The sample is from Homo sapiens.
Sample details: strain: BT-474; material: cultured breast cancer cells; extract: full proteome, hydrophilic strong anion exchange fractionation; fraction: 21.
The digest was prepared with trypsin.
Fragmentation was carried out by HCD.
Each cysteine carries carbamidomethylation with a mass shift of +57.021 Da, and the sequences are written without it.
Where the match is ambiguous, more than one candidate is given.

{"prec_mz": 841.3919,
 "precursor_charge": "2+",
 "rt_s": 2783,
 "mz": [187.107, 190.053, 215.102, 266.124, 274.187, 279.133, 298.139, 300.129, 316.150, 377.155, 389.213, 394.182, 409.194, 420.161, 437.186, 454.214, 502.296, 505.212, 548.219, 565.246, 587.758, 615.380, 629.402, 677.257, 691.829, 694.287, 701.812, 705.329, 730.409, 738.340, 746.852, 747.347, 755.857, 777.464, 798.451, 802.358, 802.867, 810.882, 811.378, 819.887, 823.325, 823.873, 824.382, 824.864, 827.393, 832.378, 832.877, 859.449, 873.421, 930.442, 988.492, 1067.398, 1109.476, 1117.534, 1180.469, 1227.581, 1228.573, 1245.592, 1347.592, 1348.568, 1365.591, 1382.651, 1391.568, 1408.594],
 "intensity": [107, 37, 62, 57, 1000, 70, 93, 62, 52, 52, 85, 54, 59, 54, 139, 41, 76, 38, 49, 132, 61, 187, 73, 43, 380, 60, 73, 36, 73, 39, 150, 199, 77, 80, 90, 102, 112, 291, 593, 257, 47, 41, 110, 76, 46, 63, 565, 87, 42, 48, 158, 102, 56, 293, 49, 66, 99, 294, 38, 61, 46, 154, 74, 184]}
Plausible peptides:
* (+43.01)-QQHQEEEDILDVR [99%]
Theoretical neutral mass: 1680.7703 Da | Error: -0.7 ppm | Share of listed intensity explained: 65% | Bonds covered: 11 of 12 | From protein: G patch domain-containing protein 4 (GPATCH4, Q5T3I0) | Protein's organism: Homo sapiens | Stretches of unproven order: V12-R13
Annotation:
* 187.107 = internal-DV-CO
* 215.102 = internal-DV
* 266.124 = internal-QH
* 274.187 = y2
* 300.129 = b2
* 389.213 = y3
* 394.182 = internal-QHQ
* 409.194 = a3
* 420.161 = b3-NH3
* 437.186 = b3
* 502.296 = y4
* 548.219 = b4-NH3
* 565.246 = b4
* 615.380 = y5
* 677.257 = b5-NH3
* 691.829 = y11++
* 694.287 = b5
* 730.409 = y6
* 746.852 = y12-H2O++
* 747.347 = y12-NH3++
* 755.857 = y12++
* 823.325 = b6
* 832.378 = precursor-H2O++
* 832.877 = precursor-NH3++
* 859.449 = y7
* 988.492 = y8
* 1067.398 = b8
* 1117.534 = y9
* 1227.581 = y10-H2O
* 1228.573 = y10-NH3
* 1245.592 = y10
* 1382.651 = y11
* 1391.568 = b11-NH3
* 1408.594 = b11